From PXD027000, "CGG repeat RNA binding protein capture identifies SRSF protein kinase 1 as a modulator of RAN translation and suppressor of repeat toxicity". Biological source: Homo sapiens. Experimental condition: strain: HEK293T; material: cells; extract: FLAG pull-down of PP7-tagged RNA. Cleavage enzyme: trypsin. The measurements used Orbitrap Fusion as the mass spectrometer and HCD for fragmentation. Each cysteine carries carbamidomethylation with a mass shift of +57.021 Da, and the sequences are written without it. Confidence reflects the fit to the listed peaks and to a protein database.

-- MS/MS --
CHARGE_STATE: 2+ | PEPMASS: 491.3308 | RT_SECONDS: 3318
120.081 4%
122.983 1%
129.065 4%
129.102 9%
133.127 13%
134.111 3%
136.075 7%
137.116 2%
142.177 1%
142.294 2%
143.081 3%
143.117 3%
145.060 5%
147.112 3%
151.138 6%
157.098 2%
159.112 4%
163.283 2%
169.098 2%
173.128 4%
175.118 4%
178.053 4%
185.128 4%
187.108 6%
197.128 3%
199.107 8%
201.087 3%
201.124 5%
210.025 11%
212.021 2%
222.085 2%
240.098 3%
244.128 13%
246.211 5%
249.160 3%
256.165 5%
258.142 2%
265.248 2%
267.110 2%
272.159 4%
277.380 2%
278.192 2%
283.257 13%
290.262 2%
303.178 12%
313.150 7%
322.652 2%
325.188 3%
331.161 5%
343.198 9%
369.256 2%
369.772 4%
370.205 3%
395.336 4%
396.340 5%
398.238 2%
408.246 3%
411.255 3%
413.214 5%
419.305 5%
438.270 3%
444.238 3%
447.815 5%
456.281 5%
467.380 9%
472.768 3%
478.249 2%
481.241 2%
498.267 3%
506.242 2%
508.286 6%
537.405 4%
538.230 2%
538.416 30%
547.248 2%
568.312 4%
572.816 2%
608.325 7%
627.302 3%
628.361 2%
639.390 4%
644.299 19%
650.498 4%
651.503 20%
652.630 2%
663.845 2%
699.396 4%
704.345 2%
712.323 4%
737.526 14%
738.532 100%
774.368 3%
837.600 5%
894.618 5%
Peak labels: 151.138 [y1+ +K[Label:2H(4)]], 283.257 [y2+ +K[Label:2H(4)]], 396.340 [y3+ +L], 467.380 [y4+ +A], 538.416 [y5+ +A], 651.503 [y6+ +L], 738.532 [y7+ +S], 369.772 [y7++], 837.600 [y8+ +V], 419.305 [y8++], 894.618 [y9+ +G], 447.815 [y9++], 145.060 [b2+ +SG], 244.128 [b3+ +V], 331.161 [b4+ +S], 444.238 [b5+ +L], 699.396 [b8+ +AAL], 133.127 [y1-H2O+], 134.111 [y1-NH3+], 265.248 [y2-H2O+], 313.150 [b4-H2O+], 568.312 [b7-H2O+], 129.102 [internal-GV-CO], 143.081 [internal-AA], 157.098 [internal-GV], 159.112 [internal-VS-CO], 169.098 [internal-VS-H2O], 173.128 [internal-SL-CO], 185.128 [internal-LA], 187.108 [internal-VS], 201.124 [internal-SL], 246.211 [internal-LK[Label:2H(4)]], 256.165 [internal-LAA], 272.159 [internal-SLA], 343.198 [internal-SLAA]
Peptide: SGVSLAALK[Label:2H(4)]K[Label:2H(4)] - confident, 99%
PTMs: a SILAC label on K9 and a SILAC label on K10